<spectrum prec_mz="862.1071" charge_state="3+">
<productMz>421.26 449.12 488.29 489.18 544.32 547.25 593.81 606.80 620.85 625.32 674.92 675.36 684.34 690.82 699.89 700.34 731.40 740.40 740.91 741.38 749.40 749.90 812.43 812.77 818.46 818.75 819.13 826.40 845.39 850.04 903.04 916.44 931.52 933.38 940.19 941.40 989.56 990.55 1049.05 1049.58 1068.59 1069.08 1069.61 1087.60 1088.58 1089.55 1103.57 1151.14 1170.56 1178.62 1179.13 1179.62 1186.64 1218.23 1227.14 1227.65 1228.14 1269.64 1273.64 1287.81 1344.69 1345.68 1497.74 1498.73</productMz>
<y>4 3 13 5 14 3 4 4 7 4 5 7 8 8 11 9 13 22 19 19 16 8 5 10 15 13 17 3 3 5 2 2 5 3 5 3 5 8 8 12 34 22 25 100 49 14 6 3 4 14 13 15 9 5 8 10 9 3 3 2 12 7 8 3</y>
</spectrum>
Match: MPGYGTVNLGLHGTVPMQGSVPMLK (very strong, 99%)
Elemental formula: C114H186N30O32S3; Monoisotopic mass: 2583.3012 Da; Mass error: -0.7 ppm; Matched intensity: 58%; Measured neutral mass: 2583.299 Da; Order taken from the database: G3-Y4, G5-T6, N8-L9, G10-L11, P16-Q18, G19-V21, P22-K25
Assigned peaks: 449.12 b4+; 488.29 y4+; 489.18 y4+ iso1; 544.32 y10++; 593.81 y11++; 620.85 b12++; 690.82 b14-H2O++; 699.89 b14++; 731.40 y7+; 740.40 b15-H2O++; 749.40 b15++; 818.75 y24+++; 826.40 y16++; 916.44 b9-NH3+; 933.38 b9+; 940.19 y18++; 989.56 y19++; 1049.05 b21++; 1068.59 y21++; 1087.60 y10+; 1088.58 y10+ iso1; 1103.57 b11+; 1178.62 y23++; 1186.64 y11+; 1218.23 y24-H2O++; 1227.14 y24++; 1287.81 y12+; 1344.69 y13+; 1345.68 y13+ iso1; 1497.74 b15+; 1498.73 b15+ iso1

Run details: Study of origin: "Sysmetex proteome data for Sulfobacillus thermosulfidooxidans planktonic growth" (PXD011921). Sample conditions: organism: Sulfobacillus thermosulfidooxidans; strain: DSM 9293; genome: GCF_900176145.1; material: planktonic cells. The proteins underwent trypsin digestion. The instrument in this experiment was LTQ Orbitrap Elite. Fragment m/z values are accurate only to about 0.5.